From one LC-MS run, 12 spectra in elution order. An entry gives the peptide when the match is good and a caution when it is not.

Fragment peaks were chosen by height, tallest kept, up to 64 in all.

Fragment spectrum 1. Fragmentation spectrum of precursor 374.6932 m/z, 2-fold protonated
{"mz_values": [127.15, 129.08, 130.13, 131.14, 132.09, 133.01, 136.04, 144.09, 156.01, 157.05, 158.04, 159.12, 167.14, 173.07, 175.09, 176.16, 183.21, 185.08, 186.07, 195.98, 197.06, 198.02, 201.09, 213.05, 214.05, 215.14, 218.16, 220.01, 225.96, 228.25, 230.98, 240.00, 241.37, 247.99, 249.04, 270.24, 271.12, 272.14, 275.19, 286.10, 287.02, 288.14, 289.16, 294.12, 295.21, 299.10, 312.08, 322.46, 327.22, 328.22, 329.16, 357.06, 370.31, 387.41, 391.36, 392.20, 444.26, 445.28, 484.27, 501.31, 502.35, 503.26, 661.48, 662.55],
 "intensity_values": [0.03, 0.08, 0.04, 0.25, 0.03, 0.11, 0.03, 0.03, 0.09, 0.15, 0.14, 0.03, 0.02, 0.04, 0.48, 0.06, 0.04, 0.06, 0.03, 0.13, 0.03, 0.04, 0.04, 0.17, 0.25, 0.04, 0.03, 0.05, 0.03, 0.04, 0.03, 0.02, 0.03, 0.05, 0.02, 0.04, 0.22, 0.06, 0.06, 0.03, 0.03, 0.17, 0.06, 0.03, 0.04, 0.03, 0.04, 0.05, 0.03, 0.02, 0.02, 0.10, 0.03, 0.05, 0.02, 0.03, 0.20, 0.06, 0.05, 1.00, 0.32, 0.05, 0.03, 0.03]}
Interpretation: SC(+57.02)GGVLR
How sure: 98%
Modifications: carbamidomethylation on C2
Mass error: +2.8 ppm
Matched intensity: 49%
Cleavages seen: 4 of 6
Explained peaks: y1-18 (157.05), y1 (175.09), a2 (220.01), b2 (247.99), y2-17 (271.12), b3-18 (287.02), y2 (288.14), y4 (444.26), y4 M+1 (445.28), y5-17 (484.27), y5 (501.31), y5 M+1 (502.35)

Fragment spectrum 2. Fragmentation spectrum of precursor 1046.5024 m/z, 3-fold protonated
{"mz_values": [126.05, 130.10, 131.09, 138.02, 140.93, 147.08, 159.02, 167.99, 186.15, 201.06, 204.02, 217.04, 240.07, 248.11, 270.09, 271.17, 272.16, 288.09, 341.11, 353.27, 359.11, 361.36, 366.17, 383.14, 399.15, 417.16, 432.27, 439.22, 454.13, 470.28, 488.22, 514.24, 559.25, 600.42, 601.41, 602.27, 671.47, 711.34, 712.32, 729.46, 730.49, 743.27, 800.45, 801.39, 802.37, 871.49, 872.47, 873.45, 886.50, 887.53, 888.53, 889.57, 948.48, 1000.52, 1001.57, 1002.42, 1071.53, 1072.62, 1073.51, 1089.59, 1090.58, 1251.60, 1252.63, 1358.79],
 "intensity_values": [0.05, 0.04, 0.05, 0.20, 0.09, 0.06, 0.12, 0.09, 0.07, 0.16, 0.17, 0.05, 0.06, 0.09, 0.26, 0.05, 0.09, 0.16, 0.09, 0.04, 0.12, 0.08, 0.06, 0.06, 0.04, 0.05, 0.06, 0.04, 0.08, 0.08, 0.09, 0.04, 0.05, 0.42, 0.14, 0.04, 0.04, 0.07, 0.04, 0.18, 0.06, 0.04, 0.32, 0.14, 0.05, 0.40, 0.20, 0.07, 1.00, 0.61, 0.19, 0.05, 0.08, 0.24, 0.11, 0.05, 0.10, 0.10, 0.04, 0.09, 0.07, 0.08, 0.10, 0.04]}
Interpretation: DAEQEAAAASGPAAGGEAPKASEAEAAEPAALTK
How sure: 90%
Modifications: none
Mass error: +1.8 ppm
Matched intensity: 38%
Cleavages seen: 11 of 33
Source protein: Brain abundant membrane attached signal protein 1 (BASP1, A0A8D0PSH7)
Explained peaks: y1-17 (130.10), y1 (147.08), a2 or b3^2+ (159.02), y2 (248.11), a3 (288.09), y3 (361.36), y4 (432.27), y6 (600.42), y6 M+1 (601.41), y7-18 (711.34), y7-18 M+1 (712.32), y7 (729.46), y7 M+1 (730.49), y8 (800.45), y8 M+1 (801.39), y9 (871.49), y9 M+1 (872.47), y10 (1000.52), y10 M+1 (1001.57), y11 (1071.53), y14 (1358.79)

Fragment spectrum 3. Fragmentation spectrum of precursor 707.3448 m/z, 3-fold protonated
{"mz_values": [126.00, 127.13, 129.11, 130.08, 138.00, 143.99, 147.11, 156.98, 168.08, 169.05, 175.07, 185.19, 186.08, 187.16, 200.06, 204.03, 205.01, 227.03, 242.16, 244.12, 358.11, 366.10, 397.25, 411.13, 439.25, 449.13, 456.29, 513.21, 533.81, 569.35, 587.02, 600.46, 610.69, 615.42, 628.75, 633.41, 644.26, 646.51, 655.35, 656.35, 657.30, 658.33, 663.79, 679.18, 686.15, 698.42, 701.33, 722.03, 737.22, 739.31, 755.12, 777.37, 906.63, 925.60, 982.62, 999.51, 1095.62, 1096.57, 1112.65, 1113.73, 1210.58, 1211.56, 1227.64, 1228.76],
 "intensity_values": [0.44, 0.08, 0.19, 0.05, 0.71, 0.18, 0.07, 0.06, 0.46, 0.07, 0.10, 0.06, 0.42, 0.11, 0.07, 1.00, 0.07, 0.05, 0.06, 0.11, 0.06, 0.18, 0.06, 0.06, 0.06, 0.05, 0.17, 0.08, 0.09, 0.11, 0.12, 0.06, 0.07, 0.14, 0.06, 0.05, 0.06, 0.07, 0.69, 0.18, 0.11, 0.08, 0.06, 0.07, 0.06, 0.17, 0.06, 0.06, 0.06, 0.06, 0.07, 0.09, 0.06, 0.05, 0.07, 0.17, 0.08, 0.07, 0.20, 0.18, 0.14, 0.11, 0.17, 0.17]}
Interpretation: not identified

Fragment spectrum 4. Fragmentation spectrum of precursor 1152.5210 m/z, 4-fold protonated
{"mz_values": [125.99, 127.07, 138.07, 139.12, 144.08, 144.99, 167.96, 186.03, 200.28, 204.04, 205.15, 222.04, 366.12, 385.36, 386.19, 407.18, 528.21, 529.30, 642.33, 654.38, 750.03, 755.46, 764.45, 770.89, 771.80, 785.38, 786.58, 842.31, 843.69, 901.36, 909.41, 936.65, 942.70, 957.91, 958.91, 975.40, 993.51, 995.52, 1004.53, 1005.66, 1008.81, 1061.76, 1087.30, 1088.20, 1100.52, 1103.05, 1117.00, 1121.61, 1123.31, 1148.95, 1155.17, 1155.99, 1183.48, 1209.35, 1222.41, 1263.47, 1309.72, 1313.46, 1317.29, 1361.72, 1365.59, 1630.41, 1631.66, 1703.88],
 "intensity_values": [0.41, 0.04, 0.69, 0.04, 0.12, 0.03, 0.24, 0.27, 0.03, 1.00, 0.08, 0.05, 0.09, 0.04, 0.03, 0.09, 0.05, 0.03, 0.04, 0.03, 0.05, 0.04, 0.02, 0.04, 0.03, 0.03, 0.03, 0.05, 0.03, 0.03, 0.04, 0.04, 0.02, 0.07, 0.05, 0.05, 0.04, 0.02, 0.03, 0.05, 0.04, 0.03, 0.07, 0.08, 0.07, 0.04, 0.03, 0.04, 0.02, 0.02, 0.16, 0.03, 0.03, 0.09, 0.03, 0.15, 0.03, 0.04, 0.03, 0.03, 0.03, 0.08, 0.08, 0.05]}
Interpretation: no reliable match

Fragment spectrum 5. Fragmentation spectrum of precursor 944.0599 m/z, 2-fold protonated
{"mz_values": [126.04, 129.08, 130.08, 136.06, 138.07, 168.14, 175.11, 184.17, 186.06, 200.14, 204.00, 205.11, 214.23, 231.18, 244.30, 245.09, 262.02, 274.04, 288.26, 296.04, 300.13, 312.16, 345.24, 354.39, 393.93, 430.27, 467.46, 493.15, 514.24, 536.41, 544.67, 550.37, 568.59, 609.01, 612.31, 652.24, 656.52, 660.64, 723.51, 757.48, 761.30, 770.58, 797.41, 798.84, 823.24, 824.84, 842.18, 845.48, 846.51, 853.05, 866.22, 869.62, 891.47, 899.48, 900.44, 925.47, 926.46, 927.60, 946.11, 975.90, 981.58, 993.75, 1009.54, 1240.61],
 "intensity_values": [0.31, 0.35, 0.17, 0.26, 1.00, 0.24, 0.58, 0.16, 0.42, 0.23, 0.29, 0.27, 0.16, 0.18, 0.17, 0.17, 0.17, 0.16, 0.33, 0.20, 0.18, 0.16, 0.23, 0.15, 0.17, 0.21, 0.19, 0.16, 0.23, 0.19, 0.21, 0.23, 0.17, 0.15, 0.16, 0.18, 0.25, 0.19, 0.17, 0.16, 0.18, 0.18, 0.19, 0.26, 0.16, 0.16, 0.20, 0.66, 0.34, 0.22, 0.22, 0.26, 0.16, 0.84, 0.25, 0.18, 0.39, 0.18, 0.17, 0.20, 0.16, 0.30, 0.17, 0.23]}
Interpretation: no peptide assigned

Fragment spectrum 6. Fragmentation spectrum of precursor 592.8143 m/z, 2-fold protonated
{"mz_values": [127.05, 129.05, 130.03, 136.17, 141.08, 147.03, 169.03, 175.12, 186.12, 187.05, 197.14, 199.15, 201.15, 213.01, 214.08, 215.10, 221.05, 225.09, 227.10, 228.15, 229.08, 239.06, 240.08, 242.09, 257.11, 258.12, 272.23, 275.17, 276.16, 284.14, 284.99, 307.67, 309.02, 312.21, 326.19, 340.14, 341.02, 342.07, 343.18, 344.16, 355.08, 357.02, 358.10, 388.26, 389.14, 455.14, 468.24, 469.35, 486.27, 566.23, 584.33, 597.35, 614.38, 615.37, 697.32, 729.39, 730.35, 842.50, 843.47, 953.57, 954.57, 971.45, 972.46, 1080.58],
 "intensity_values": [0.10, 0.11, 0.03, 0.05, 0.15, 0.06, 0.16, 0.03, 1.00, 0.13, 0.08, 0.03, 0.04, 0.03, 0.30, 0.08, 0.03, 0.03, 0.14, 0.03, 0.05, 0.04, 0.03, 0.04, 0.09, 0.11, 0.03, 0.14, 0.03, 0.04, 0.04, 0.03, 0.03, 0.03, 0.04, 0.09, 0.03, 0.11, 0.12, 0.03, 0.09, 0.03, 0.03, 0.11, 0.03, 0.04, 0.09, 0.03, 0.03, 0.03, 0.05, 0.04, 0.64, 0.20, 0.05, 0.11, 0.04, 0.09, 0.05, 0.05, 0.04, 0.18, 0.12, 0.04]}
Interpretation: no confident match

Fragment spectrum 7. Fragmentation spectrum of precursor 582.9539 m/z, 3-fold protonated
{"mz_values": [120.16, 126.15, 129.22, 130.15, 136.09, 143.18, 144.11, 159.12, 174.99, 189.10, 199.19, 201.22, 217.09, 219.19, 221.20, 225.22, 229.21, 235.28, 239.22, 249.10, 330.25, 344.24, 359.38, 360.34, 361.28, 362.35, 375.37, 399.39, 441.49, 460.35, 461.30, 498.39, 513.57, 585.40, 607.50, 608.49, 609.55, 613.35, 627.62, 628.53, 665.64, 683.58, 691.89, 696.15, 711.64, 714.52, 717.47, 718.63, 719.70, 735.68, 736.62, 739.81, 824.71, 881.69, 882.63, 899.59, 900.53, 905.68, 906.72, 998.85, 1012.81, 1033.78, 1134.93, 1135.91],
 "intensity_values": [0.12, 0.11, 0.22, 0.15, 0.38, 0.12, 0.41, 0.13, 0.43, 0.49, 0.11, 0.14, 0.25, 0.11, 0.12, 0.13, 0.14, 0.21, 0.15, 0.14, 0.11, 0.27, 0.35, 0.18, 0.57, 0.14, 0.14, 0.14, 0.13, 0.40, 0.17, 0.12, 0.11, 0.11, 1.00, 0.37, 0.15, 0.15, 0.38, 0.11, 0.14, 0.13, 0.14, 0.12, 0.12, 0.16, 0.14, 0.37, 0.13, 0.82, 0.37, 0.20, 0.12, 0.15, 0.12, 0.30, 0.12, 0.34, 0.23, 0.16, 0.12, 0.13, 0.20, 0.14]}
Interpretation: DTMQHTQGLQFVWR
How sure: 99%
Modifications: none
Mass error: +5.2 ppm
Matched intensity: 56%
Cleavages seen: 9 of 13
Source protein: Epididymis-specific alpha-mannosidase (MAN2B2, Q28949)
Explained peaks: imm F (120.16), imm W (159.12), y1 or b3^2+ (174.99), a2 (189.10), b2-18 (199.19), b2 (217.09), b3-18 (330.25), y2-17 (344.24), y2 (361.28), y2 M+1 (362.35), b8-18^2+ (441.49), y3 (460.35), y3 M+1 (461.30), a5 (585.40), y4 (607.50), y4 M+1 (608.49), b5 (613.35), b6 (714.52), y5-18 (717.47), y5 (735.68), y5 M+1 (736.62), b8 (899.59), b8 M+1 (900.53), y7 (905.68), y7 M+1 (906.72), y8 (1033.78), y9 (1134.93), y9 M+1 (1135.91)

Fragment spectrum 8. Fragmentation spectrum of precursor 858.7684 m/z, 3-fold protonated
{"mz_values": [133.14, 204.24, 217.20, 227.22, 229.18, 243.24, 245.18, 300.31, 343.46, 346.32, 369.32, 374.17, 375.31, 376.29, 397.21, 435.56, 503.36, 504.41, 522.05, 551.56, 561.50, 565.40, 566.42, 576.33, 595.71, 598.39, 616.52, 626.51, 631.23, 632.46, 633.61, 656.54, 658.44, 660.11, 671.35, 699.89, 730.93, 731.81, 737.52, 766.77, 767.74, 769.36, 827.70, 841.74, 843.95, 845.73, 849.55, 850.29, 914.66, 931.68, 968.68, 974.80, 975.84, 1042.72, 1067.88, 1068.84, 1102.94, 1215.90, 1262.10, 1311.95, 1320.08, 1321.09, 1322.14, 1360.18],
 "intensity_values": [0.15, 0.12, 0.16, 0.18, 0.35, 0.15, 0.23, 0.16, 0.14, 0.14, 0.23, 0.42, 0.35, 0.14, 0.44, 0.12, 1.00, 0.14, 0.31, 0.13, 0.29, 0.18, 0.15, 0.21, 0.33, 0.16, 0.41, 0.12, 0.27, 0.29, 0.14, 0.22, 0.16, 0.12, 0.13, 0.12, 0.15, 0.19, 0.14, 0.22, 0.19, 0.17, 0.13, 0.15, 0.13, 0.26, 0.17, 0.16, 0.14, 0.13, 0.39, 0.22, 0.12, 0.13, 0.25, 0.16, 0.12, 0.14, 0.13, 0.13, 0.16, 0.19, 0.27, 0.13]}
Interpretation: TC(+57.02)GTRPGLAQFAVLQENVAWGNGK
How sure: 95%
Modifications: carbamidomethylation on C2
Mass error: +1.0 ppm
Matched intensity: 29%
Cleavages seen: 13 of 23
Explained peaks: y2 (204.24), y3-18 (300.31), b10^2+ (522.05), y5 (561.50), b5 (576.33), b11^2+ (595.71), b12^2+ (631.23), y6 (632.46), y6 M+1 (633.61), b6-17 (656.54), y7 (731.81), y8-18 (827.70), y8 (845.73), b9 (914.66), y9 (974.80), y9 M+1 (975.84), b10 (1042.72), y10 (1102.94), y11 (1215.90)

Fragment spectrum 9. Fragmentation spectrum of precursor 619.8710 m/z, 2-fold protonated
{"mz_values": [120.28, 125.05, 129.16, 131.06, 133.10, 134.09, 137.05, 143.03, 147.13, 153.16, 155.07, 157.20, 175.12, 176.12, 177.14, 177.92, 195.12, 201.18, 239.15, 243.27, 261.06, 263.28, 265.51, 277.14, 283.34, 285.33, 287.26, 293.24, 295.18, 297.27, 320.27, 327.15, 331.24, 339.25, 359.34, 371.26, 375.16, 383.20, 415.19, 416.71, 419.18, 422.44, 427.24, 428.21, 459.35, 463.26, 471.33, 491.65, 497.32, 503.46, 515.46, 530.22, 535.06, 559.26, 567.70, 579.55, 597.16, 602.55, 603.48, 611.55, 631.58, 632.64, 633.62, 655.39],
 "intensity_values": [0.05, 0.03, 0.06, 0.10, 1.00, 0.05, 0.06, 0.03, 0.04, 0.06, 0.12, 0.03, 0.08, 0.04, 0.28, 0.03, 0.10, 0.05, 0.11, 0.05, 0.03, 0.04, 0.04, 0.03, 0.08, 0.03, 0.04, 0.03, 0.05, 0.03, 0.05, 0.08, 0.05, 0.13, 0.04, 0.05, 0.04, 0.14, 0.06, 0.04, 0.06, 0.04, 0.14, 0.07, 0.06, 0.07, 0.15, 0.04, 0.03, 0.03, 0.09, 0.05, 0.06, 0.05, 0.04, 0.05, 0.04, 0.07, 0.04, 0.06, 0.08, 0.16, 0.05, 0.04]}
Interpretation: unassigned

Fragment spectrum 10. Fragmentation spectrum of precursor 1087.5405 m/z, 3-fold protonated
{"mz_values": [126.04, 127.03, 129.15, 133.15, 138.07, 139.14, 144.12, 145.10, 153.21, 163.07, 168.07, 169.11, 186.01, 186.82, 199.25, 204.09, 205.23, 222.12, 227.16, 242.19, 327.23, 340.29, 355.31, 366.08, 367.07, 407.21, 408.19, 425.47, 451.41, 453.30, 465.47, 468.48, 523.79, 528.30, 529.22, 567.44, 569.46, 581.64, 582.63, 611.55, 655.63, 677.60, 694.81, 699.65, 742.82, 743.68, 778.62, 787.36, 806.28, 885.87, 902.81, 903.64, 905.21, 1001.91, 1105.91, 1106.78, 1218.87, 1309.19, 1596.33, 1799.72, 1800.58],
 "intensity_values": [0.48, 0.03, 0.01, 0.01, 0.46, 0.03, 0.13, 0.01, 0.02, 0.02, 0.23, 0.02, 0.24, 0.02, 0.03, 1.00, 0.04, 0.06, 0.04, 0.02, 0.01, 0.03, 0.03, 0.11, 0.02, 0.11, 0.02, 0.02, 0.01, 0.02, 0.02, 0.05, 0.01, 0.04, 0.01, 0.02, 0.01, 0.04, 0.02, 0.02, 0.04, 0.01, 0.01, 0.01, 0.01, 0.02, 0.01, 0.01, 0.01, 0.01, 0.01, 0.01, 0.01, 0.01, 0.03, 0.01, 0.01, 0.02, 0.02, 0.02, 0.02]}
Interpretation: unknown

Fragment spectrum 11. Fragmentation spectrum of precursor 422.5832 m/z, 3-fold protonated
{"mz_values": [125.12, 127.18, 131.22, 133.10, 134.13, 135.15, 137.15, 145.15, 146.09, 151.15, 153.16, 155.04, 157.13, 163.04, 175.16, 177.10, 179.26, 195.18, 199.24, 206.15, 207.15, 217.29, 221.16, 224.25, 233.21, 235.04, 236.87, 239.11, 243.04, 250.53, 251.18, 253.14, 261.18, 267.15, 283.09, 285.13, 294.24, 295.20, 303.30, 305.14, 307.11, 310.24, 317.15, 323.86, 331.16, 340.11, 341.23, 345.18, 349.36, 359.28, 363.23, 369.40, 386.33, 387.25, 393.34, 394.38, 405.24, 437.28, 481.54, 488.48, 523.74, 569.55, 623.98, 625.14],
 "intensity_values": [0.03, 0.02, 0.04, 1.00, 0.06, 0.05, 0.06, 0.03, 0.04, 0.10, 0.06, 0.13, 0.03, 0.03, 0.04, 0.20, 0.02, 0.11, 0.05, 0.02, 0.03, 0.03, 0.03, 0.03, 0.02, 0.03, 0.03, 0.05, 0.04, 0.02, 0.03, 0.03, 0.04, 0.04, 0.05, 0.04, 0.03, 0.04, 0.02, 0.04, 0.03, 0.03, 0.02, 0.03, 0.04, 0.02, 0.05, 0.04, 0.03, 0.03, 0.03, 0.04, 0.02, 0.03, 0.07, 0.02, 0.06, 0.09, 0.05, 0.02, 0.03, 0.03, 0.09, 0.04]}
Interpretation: no reliable match

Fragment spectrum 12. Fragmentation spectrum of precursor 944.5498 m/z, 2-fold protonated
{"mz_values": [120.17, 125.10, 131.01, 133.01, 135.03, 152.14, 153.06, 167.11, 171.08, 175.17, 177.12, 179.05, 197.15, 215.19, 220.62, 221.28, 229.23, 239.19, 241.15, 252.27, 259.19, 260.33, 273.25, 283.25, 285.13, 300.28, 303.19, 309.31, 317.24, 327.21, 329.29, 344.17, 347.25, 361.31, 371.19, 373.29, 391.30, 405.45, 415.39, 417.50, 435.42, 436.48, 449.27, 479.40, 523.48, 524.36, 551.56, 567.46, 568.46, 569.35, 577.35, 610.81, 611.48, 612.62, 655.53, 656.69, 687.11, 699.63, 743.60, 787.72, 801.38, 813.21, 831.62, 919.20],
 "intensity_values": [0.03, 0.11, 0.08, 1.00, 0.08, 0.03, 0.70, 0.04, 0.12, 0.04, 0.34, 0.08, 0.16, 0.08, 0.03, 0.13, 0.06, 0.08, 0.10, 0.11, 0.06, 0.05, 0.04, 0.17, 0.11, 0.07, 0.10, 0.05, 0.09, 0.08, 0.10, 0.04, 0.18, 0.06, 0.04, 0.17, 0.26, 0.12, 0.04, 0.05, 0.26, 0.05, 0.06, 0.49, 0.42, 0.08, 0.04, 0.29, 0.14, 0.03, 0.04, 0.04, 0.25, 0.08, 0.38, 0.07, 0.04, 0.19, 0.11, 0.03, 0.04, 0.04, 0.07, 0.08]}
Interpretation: no reliable match

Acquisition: Taxon: Sus scrofa domesticus. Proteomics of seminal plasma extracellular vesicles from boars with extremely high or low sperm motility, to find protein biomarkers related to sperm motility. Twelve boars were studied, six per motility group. Conditions of this sample: strain: Yorkshire; material: seminal plasma extracellular vesicles; extract: ultracentrifugation-isolated vesicles, urea lysis, FASP trypsin digest. Enzymatic digestion was performed using trypsin. Fragment spectra were generated by HCD and measured on Orbitrap Fusion. Fragment masses are of low resolution, good to about 0.5 m/z.